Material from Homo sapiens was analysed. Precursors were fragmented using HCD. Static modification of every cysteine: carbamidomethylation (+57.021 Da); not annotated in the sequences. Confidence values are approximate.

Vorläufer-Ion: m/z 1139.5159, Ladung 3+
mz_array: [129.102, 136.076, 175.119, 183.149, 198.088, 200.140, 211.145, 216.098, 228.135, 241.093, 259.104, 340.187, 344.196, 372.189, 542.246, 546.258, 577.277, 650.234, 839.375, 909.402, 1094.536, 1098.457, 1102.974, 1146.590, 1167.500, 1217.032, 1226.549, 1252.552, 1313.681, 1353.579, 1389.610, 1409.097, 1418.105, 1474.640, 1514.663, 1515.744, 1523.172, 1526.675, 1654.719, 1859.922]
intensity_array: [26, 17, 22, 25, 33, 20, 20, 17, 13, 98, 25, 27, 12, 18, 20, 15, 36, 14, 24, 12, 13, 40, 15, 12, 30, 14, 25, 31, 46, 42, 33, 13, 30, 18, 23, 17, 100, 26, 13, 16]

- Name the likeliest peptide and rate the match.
  [Carbamyl]-SQLPLESDAVECLNYQHYKGSDFDCELR
Confidence in the match: near certain

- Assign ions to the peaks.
  1523.172 = y25++ | 241.093 = b2-H2O | 1353.579 = y22++ | 1098.457 = y9 | 577.277 = y4 | 1389.610 = y11 | 1252.552 = y20++ | 1418.105 = y23++ | 1167.500 = y18++ | 340.187 = internal PLE | 1526.675 = y12 | 1226.549 = y10 | 183.149 = internal LP-CO | 259.104 = b2 | 839.375 = y6 | 1514.663 = y25-NH3++ | 175.119 = y1 | 542.246 = internal PLESD | 211.145 = internal LP | 200.140 = internal LN-CO | 372.189 = b3 | 1474.640 = y24++ | 136.076 = Imm-Y | 1102.974 = y17++ | 1217.032 = y19++ | 1409.097 = y23-H2O++ | 1654.719 = y13 | 228.135 = internal LN | 344.196 = a3 | 909.402 = y14++